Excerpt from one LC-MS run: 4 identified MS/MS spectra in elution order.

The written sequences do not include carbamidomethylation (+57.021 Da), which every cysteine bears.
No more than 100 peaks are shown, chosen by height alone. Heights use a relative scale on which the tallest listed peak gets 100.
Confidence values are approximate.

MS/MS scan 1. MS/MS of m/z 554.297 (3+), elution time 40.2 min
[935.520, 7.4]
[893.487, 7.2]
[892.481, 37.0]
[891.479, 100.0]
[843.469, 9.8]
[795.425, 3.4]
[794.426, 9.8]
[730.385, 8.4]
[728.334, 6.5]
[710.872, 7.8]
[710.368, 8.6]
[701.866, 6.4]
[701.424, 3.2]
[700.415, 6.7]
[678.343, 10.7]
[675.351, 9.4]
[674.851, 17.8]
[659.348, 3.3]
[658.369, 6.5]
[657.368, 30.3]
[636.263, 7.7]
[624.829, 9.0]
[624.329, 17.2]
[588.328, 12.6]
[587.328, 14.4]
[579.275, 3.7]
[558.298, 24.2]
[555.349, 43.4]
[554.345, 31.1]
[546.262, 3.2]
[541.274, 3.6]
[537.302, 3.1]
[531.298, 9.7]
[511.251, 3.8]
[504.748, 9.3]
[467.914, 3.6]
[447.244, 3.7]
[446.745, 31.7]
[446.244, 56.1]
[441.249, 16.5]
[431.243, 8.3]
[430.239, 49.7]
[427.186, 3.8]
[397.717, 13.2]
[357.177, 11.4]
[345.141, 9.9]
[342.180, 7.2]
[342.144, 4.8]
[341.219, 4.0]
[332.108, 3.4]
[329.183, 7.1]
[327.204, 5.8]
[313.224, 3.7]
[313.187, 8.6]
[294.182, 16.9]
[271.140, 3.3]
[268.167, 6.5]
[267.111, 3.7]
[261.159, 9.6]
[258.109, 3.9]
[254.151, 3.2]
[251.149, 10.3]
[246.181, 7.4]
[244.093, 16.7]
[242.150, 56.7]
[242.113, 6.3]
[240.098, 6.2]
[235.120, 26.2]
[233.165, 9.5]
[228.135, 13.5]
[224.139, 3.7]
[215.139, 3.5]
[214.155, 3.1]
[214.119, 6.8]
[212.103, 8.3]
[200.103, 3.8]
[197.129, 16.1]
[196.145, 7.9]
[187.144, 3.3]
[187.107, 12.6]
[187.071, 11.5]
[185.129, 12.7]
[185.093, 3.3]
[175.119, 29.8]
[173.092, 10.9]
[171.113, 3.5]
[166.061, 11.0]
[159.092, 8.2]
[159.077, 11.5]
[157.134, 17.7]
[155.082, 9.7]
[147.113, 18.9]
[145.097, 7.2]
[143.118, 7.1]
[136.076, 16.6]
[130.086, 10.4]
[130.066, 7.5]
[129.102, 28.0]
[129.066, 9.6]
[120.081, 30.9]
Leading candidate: GALATGEGLPHVQPGTR, 0.99
Calculated mass: 1659.8693 Da
Protein match: Aldose 1-epimerase family protein (MXAN_5892, Q1CZZ4)
Location: 257-273
Species: Myxococcus xanthus
Precursor neutral mass: 1659.869 Da
Fragment annotation:
| m/z | ion |
|---|---|
| 175.119 | y1 |
| 430.239 | y4 |
| 558.298 | y5 |
| 657.368 | y6 |
| 329.183 | y6++ |
| 794.426 | y7 |
| 397.717 | y7++ |
| 891.479 | y8 |
| 446.244 | y8++ |
| 531.298 | y10++ |
| 624.329 | y12++ |
| 674.851 | y13++ |
| 710.368 | y14++ |
| 129.066 | b2 |
| 242.150 | b3 |
| 313.187 | b4 |
| 541.274 | y5-NH3 |
| 271.140 | y5-NH3++ |
| 224.139 | b3-H2O |
| 214.155 | a3 |
| 143.118 | int GL-CO |
| 145.097 | int AT-CO |
| 155.082 | int PG |
| 157.134 | int AL-CO |
| 159.077 | int TG |
| 171.113 | int GL |
| 173.092 | int AT |
| 185.129 | int AL |
| 187.071 | int GE |
| 228.135 | int VQ |
| 235.120 | int PH |
| 244.093 | int GEG |
| 268.167 | int GLP |
| 345.141 | int TGEG |
| 357.177 | int GEGL |
| 431.243 | y4 isotope |
| 446.745 | y8++ isotope |
| 447.244 | y8++ 2nd isotope |
| 624.829 | y12++ isotope |
| 658.369 | y6 isotope |
| 675.351 | y13++ isotope |
| 710.872 | y14++ isotope |
| 795.425 | y7 isotope |
| 892.481 | y8 isotope |
| 893.487 | y8 2nd isotope |

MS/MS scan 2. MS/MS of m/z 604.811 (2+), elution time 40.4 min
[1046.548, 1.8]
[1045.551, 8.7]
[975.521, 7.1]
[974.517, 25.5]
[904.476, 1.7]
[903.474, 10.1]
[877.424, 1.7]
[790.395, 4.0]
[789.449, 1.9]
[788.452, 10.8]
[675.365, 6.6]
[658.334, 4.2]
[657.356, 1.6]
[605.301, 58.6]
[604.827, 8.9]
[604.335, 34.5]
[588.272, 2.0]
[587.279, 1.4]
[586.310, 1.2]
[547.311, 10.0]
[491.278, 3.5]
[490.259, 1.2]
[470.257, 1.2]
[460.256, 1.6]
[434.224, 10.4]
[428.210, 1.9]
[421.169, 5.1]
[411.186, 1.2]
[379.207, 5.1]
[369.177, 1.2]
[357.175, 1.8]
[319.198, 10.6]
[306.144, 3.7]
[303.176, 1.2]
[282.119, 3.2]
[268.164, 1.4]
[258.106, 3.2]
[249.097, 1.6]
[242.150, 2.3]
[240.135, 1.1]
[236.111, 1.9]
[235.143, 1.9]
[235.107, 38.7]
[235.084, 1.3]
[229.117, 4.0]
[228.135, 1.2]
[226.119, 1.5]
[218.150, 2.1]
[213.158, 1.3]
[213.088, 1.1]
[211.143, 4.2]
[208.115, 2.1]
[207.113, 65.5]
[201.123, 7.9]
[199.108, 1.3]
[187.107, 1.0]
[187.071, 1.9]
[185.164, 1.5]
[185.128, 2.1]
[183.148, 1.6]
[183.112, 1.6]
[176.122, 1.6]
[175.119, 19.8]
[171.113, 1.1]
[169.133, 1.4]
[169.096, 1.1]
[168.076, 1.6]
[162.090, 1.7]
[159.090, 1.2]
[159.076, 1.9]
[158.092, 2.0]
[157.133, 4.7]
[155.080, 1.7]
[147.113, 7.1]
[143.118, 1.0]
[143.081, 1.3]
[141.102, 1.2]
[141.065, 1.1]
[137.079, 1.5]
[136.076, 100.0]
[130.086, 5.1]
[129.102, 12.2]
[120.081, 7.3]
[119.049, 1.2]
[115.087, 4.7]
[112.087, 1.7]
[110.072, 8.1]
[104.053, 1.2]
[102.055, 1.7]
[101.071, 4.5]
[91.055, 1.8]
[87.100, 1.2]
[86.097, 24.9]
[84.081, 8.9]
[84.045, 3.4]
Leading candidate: YAADLQLDTAK, 0.99
Calculated mass: 1207.6085 Da
Protein match: Lipoprotein (MXAN_4966, Q1D2K1)
Location: 290-300
Species: Myxococcus xanthus
Precursor neutral mass: 1207.607 Da
Fragment annotation:
| m/z | ion |
|---|---|
| 147.113 | y1 |
| 218.150 | y2 |
| 319.198 | y3 |
| 434.224 | y4 |
| 547.311 | y5 |
| 675.365 | y6 |
| 788.452 | y7 |
| 903.474 | y8 |
| 974.517 | y9 |
| 1045.551 | y10 |
| 235.107 | b2 |
| 306.144 | b3 |
| 421.169 | b4 |
| 129.102 | y1-H2O |
| 130.086 | y1-NH3 |
| 201.123 | y2-NH3 |
| 657.356 | y6-H2O |
| 658.334 | y6-NH3 |
| 207.113 | a2 |
| 115.087 | int AA-CO |
| 143.081 | int AA |
| 159.076 | int AD-CO |
| 187.071 | int AD |
| 229.117 | int DL |
| 242.150 | int LQ |
| 258.106 | int AAD |
| 357.175 | int DLQ |
| 428.210 | int ADLQ |
| 470.257 | int DLQL |
| 84.045 | imm Q-NH3 |
| 84.081 | imm K-NH3 |
| 86.097 | imm L/I |
| 101.071 | imm Q |
| 136.076 | imm Y |
| 87.100 | imm L/I isotope |
| 137.079 | imm Y isotope |
| 208.115 | a2 isotope |
| 236.111 | b2 isotope |
| 789.449 | y7 isotope |
| 904.476 | y8 isotope |
| 975.521 | y9 isotope |
| 1046.548 | y10 isotope |

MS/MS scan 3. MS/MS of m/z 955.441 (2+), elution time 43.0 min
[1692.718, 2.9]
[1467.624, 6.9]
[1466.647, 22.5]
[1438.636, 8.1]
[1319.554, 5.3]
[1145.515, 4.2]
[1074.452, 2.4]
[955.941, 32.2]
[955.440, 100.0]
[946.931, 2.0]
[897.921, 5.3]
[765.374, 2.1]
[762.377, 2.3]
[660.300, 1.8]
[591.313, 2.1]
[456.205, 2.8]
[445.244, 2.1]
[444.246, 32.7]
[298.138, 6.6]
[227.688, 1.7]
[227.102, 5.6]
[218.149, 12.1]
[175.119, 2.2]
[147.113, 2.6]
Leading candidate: DTAESARDEVASSFPEAK, 0.90
Calculated mass: 1908.8701 Da
Protein match: Ribosomal protein L11 methyltransferase (prmA, Q1DD74)
Location: 63-80
Species: Myxococcus xanthus
Precursor neutral mass: 1908.867 Da
Fragment annotation:
| m/z | ion |
|---|---|
| 147.113 | y1 |
| 218.149 | y2 |
| 444.246 | y4 |
| 591.313 | y5 |
| 765.374 | y7 |
| 897.921 | y17++ |
| 1074.452 | b10 |
| 1145.515 | b11 |
| 1319.554 | b13 |
| 660.300 | b13++ |
| 1466.647 | b14 |
| 1692.718 | b16 |
| 1438.636 | a14 |
| 946.931 | prec-NH3++ |
| 955.440 | prec++ |
| 227.102 | int PE |
| 298.138 | int PEA |
| 955.941 | prec++ isotope |

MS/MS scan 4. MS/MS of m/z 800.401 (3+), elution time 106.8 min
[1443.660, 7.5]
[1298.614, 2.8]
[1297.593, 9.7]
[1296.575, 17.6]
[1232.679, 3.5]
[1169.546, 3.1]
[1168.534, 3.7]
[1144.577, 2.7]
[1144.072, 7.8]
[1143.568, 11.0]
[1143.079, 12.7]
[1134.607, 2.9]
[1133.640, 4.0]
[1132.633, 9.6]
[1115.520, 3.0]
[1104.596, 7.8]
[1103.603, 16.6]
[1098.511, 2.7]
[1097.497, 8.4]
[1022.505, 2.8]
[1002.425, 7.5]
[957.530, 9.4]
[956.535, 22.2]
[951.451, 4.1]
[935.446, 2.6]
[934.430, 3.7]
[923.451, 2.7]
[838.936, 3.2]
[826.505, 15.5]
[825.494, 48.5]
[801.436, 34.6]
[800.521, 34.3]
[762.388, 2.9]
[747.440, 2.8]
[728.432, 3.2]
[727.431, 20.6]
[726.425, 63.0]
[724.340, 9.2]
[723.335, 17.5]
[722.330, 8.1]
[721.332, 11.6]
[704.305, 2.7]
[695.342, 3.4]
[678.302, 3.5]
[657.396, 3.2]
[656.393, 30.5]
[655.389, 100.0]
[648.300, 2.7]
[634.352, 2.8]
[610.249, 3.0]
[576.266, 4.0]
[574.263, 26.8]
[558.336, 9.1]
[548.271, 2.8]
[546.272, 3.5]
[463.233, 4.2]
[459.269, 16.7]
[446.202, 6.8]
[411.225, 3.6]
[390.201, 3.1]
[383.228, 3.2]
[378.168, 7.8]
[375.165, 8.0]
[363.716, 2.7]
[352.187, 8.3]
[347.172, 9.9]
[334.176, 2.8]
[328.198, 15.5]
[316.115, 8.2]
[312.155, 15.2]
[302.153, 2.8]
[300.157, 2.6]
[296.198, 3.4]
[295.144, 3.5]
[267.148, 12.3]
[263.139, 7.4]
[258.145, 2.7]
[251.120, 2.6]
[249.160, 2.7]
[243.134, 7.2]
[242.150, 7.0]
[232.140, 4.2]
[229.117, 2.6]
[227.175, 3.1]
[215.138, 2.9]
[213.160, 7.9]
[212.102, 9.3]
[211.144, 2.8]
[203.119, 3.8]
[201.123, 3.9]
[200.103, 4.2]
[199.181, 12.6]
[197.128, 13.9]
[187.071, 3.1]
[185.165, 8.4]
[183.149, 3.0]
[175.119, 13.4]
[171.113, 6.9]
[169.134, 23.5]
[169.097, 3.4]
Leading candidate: FFGEELPGGYAQFMVAPVGGLGR, 0.99
Calculated mass: 2398.1780 Da
Protein match: Oxidoreductase, zinc-binding dehydrogenase family (MXAN_4266, Q1D4I2)
Location: 112-134
Species: Myxococcus xanthus
Precursor neutral mass: 2398.181 Da
Fragment annotation:
| m/z | ion |
|---|---|
| 175.119 | y1 |
| 232.140 | y2 |
| 459.269 | y5 |
| 558.336 | y6 |
| 655.389 | y7 |
| 328.198 | y7++ |
| 726.425 | y8 |
| 363.716 | y8++ |
| 825.494 | y9 |
| 956.535 | y10 |
| 1103.603 | y11 |
| 838.936 | y17++ |
| 295.144 | b2 |
| 610.249 | b5 |
| 723.335 | b6 |
| 934.430 | b9 |
| 1097.497 | b10 |
| 1168.534 | b11 |
| 1443.660 | b13 |
| 267.148 | a2 |
| 695.342 | a6 |
| 169.097 | int AP |
| 169.134 | int PV-CO |
| 171.113 | int VA |
| 183.149 | int LP-CO |
| 187.071 | int GE |
| 197.128 | int PV |
| 200.103 | int AQ |
| 211.144 | int LP |
| 212.102 | int PGG |
| 215.138 | int EL-CO |
| 243.134 | int EL |
| 302.153 | int MVA |
| 316.115 | int GEE |
| 347.172 | int AQF |
| 375.165 | int PGGY |
| 446.202 | int PGGYA |
| 574.263 | int PGGYAQ |
| 656.393 | y7 isotope |
| 657.396 | y7 2nd isotope |
| 724.340 | b6 isotope |
| 727.431 | y8 isotope |
| 728.432 | y8 2nd isotope |
| 957.530 | y10 isotope |
| 1169.546 | b11 isotope |

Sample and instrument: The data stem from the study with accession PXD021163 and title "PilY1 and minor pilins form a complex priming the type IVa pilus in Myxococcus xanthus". Biological source: Myxococcus xanthus DK 1622. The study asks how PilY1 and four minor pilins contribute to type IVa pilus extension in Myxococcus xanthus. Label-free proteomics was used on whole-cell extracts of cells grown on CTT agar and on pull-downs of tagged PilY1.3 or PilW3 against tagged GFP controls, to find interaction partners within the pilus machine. Recorded for this sample: strain: DK1622 derivative. Protease used: trypsin. Acquired on Q Exactive.